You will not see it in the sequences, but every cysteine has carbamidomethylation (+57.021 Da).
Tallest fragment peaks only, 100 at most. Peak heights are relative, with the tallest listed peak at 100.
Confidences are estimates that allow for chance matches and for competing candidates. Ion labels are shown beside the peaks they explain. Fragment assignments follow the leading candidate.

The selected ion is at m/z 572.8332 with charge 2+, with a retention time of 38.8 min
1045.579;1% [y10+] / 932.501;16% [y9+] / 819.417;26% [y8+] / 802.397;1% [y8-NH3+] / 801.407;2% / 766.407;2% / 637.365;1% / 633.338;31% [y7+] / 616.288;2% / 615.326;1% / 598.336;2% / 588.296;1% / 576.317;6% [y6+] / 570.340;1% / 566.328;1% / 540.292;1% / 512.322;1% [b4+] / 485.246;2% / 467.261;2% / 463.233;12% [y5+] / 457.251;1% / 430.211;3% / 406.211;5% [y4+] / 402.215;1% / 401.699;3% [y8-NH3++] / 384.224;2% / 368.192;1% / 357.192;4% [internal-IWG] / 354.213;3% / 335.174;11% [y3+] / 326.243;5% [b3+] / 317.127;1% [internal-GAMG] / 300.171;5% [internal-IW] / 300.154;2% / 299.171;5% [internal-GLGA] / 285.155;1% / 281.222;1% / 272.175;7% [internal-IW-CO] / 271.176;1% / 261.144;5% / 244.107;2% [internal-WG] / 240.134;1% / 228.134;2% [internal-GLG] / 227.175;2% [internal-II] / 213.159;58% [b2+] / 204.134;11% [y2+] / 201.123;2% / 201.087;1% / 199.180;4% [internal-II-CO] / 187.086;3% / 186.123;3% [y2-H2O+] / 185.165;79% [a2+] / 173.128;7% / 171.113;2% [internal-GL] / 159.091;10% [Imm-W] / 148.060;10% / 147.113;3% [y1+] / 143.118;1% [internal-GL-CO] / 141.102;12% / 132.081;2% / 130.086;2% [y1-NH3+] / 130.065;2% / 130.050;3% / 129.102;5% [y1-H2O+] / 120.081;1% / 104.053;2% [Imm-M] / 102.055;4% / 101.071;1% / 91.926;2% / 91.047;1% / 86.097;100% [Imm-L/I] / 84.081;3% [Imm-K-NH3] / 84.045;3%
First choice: VIIWGLGAMGK
Match probability: 99%
Close rivals: none close
Share of listed intensity explained: 81%
Bonds covered: 10 of 10
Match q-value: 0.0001
Observed mass: 1143.652 Da

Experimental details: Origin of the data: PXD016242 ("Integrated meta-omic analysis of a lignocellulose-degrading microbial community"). Conditions of this sample: organism: SEM1b microbial consortium (Ruminiclostridium thermocellum, Coprothermobacter proteolyticus, Methanothermobacter thermautotrophicus and others); material: cells from culture; medium: spruce cellulose medium; time: 13 h. Enzymatic digestion was performed using trypsin. MS2 spectra: HCD, acquired on Q Exactive.